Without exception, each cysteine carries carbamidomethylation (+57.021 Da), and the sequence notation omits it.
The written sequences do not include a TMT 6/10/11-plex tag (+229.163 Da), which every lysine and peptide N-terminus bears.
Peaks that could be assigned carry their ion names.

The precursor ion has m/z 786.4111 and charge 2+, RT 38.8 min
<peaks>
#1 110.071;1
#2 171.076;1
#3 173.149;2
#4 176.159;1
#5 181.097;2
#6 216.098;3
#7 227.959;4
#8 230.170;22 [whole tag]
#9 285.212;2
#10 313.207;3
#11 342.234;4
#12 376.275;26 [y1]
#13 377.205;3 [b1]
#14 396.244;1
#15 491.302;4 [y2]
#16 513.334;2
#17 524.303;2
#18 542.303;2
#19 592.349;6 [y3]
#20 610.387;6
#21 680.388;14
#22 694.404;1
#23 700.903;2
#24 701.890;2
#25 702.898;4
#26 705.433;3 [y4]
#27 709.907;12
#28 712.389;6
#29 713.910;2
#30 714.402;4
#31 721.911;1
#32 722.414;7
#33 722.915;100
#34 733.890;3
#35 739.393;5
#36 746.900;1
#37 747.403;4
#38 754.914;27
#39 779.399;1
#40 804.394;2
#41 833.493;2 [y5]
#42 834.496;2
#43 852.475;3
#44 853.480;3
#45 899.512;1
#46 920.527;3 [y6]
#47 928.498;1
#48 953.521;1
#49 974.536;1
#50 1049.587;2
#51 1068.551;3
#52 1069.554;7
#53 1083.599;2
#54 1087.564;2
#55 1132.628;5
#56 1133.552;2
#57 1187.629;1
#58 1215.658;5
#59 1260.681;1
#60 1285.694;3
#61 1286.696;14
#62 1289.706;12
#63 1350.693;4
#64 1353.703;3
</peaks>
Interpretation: M(ox)M(ox)QSQITDK
Est. probability: 90%
Competing matches: none close
PTMs: oxidation on M1 and oxidation on M2 | Theoretical neutral mass: 1570.8101 Da | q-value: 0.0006 | Source protein: Pre-mRNA-splicing factor CWC22 homolog (ncm, Q9VJ87) | Protein positions: 398-406 | Observed mass: 1570.808 Da | Order taken from the database: M2-Q3

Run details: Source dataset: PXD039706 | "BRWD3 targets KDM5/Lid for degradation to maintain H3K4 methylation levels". The sample originates from Drosophila melanogaster. Sample details: material: embryos; time: 18-24 h after egg laying; extract: anti-HA immunoprecipitation; mixed conditions: BRWD3-HA IP and Oregon-R control IP, 3 replicates each. Enzymatic digestion was performed using trypsin. Mass spectrometer Orbitrap Fusion, fragmentation HCD.